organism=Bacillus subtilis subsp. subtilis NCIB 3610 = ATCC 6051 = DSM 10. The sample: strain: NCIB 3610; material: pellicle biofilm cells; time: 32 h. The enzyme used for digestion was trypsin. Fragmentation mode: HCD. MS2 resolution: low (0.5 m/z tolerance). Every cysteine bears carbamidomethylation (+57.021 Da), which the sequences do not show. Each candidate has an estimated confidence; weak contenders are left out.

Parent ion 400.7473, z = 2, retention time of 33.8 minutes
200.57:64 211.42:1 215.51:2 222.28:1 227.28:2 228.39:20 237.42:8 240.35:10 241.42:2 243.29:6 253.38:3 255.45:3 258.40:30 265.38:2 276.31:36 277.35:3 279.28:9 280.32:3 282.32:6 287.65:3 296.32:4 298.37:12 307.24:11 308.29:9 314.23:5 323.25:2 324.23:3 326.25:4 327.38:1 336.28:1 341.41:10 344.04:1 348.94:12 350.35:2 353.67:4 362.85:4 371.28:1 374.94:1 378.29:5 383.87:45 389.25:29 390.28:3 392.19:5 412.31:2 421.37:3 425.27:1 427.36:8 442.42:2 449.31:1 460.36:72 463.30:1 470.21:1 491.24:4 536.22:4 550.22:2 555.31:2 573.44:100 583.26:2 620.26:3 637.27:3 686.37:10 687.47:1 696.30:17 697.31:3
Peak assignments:
m/z 573.44: y5
m/z 460.36: y4
m/z 276.31: y2
m/z 389.25: y3
m/z 228.39: b2
m/z 686.37: y6
m/z 341.41: b3
m/z 324.23: b3-NH3
m/z 390.28: y3 M+1
m/z 687.47: y6 M+1
Possible peptides:
1. NLLAIEK	very strong, 99%
Elemental formula: C36H65N9O11; Theoretical neutral mass: 799.4804 Da; Matched intensity: 45%; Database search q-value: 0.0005; Neutral mass: 799.480 Da